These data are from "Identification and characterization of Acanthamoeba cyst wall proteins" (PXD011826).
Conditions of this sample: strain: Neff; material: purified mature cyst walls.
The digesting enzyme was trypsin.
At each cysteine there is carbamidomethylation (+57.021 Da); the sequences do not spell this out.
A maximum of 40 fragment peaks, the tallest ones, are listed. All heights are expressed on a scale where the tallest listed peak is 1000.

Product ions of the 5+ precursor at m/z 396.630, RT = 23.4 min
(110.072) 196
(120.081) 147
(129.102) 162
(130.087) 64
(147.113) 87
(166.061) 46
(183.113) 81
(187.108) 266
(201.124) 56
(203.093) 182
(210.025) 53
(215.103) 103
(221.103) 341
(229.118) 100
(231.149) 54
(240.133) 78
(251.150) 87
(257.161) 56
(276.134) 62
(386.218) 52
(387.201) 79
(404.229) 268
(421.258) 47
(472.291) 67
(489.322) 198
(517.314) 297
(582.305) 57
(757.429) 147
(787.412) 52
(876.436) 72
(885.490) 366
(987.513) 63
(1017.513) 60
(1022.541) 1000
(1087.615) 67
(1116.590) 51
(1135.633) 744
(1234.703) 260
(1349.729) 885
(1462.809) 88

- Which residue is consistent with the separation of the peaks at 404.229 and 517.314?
  The peaks are 113.085 apart, matching leucine or isoleucine (L/I) with residue mass 113.084.

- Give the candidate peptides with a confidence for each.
  KQFIIDVIHQGRPNVSK
Confidence in the match: firm
Lower-ranked matches: none

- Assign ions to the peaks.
  1022.541 [y9]; 1349.729 [y12]; 1135.633 [y10]; 885.490 [y8]; 517.314 [b4]; 404.229 [b3]; 187.108 [int VS]; 1234.703 [y11]; 489.322 [a4]; 110.072 [imm H]; 129.102 [y1-H2O]; 120.081 [b2-H2O++]; 757.429 [y7]; 215.103 [int DV]; 229.118 [int ID]; 1462.809 [y13]; 251.150 [int IH]; 147.113 [y1]; 387.201 [b3-NH3]; 240.133 [b2-NH3]; 130.087 [y1-NH3]; 276.134 [int QF]; 201.124 [int ID-CO]; 257.161 [b2]; 386.218 [b3-H2O]

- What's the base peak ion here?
  At m/z 1022.541 the ion is y9, which denotes the last 9 residues (HQGRPNVSK), charge 1+.